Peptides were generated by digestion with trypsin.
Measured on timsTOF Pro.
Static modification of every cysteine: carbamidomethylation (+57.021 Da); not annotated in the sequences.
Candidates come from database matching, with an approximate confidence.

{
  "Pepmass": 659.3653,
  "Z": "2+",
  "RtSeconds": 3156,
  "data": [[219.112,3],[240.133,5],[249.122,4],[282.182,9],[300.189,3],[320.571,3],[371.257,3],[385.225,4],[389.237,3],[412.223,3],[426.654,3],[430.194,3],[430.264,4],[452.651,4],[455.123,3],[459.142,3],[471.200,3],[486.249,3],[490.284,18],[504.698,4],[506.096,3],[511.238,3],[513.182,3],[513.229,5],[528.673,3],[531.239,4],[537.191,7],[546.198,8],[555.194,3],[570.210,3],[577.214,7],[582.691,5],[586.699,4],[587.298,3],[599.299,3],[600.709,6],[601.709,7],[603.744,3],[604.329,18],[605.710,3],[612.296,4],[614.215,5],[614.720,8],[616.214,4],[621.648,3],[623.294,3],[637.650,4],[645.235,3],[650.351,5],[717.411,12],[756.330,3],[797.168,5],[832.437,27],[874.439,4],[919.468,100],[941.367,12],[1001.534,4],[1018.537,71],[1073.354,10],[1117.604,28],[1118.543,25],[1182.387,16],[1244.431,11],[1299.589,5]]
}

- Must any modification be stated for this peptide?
  No, there is none to report.

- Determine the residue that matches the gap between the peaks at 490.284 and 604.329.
  Difference 114.045, in line with asparagine (N) (residue mass 114.043).

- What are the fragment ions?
  y(3) +LEK at 389.237, y(4) +T at 490.284, y(5) +N at 604.329, y(6) +L at 717.411, y(7) +D at 832.437, y(8) +S at 919.468, y(9) +V at 1018.537, y(10) +V at 1117.604, b(3) +VTV at 300.189, y(5)-NH3 at 587.298, b(3)-H2O at 282.182, int. SDLN at 430.194

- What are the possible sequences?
  VTVVSDLNTLEK
P(correct): 99%

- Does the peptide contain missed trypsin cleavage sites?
  No, none.